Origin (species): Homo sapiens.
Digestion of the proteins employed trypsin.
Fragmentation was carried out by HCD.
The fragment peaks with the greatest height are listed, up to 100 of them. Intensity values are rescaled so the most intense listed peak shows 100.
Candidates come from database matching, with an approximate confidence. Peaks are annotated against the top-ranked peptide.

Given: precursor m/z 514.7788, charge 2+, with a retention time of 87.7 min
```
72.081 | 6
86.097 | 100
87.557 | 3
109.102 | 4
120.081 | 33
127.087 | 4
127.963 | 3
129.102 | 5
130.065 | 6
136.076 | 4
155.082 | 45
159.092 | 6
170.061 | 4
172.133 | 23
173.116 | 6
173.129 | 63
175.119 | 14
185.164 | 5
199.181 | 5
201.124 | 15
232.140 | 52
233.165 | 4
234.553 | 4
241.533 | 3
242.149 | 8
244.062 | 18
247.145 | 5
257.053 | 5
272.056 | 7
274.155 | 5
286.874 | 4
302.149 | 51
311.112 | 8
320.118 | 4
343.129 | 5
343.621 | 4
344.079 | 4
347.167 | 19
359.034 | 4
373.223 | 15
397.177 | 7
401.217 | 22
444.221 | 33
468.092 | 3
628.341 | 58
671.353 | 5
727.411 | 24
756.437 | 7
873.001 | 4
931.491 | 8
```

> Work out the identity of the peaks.
175.119 → y1 +R
232.140 → y2 +G
347.167 → y3 +N[+0.9840]
444.221 → y4 +P
628.341 → y6 +LA
727.411 → y7 +V
931.491 → y9 +GF
155.082 → b2 +PG
302.149 → b3 +F
401.217 → b4 +V
127.087 → a2
274.155 → a3
373.223 → a4
247.145 → int. FV
72.081 → immonium V
86.097 → immonium L/I
120.081 → immonium F

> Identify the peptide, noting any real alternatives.
1. PGFVLAPN[+0.9840]GR (0.99)

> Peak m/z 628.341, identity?
mz=628.341; ion=y6; description=the last 6 residues (LAPNGR), charge 1+